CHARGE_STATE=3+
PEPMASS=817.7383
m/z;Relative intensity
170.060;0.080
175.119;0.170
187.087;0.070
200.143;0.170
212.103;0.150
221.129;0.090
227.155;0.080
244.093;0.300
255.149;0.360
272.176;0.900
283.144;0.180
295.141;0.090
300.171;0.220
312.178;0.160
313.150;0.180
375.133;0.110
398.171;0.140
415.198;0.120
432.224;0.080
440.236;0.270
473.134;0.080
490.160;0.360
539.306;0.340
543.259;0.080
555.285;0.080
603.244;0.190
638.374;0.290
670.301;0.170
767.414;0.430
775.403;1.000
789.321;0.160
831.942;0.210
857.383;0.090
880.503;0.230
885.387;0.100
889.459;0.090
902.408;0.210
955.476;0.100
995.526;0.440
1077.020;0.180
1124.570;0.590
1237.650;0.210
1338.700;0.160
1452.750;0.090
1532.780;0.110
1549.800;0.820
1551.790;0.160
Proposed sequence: WLDQMDIPNTLEDLEVVQHR [very strong]
Precursor mass error: +1.2 ppm
Intensity explained: 80%
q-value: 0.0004
Source protein: Spectrin beta chain, erythrocytic (Sptb, P15508)
Residues: 862-881
Organism: Mus musculus
Interpreted peaks: 175.119 = y1, 212.103 = internal PN, 244.093 = internal DQ, 272.176 = a2, 295.141 = internal PNT-H2O, 300.171 = b2, 312.178 = y2, 313.150 = internal PNT, 375.133 = internal DQM, 415.198 = b3, 440.236 = y3, 490.160 = internal DQMD, 539.306 = y4, 543.259 = b4, 638.374 = y5, 670.301 = internal PNTLED, 767.414 = y6, 775.403 = y13++, 789.321 = b6, 831.942 = y14++, 880.503 = y7, 885.387 = b7-NH3, 889.459 = y15++, 902.408 = b7, 995.526 = y8, 1124.570 = y9, 1237.650 = y10, 1338.700 = y11, 1452.750 = y12, 1532.780 = y13-NH3, 1549.800 = y13

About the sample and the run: The sample comes from Mus musculus. Sample details: material: brain. The protease here was trypsin. Instrument of acquisition: Q Exactive.